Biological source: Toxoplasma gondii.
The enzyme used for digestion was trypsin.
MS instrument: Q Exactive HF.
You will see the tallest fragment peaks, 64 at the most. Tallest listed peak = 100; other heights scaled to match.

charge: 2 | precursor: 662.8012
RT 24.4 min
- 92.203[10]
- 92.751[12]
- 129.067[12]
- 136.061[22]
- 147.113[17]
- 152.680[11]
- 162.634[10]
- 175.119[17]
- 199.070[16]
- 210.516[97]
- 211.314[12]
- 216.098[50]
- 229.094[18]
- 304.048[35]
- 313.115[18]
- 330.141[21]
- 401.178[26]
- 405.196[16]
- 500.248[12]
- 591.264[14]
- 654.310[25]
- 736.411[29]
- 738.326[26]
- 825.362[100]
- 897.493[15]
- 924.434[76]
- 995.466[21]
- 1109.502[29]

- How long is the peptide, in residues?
  Number of residues: 12.

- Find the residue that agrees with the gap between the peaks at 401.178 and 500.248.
  Gap 99.070: valine (V), residue mass 99.068.

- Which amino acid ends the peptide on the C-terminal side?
  Lysine (K)

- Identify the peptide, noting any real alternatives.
  TNNAVSFADEEK [0.99]

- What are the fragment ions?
  147.113 y1 | 199.070 b2-NH3 | 216.098 b2 | 229.094 internal NN | 313.115 b3-NH3 | 330.141 b3 | 401.178 b4 | 405.196 y3 | 500.248 b5 | 591.264 y5 | 738.326 y6 | 825.362 y7 | 924.434 y8 | 995.466 y9 | 1109.502 y10